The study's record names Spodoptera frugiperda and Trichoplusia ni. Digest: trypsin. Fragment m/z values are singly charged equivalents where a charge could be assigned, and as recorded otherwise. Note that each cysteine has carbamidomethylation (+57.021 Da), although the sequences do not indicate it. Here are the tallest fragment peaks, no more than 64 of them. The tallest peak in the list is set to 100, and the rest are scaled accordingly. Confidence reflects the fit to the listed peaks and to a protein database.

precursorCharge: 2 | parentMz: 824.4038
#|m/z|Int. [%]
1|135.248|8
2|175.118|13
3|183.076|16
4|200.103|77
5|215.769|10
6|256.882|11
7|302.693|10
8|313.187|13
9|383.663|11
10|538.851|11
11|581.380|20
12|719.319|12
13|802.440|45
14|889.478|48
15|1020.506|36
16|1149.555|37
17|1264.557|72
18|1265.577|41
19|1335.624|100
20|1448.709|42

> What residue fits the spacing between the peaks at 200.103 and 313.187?
Observed 113.084, residue mass 113.084, matched to leucine or isoleucine (L/I).

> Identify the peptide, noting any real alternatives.
AQLADEMSGLSQLER (99%)

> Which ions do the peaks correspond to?
175.118 is y1; 183.076 is b2-NH3; 200.103 is b2; 313.187 is b3; 802.440 is y7; 889.478 is y8; 1020.506 is y9; 1149.555 is y10; 1335.624 is y12; 1448.709 is y13

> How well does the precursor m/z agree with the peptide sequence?
The calculated value is m/z 824.4040, and the resulting error is -0.2 ppm.

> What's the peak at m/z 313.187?
The peak at m/z 313.187 belongs to b3, i.e. the first 3 residues (AQL), charge 1+.

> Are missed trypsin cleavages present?
None were missed.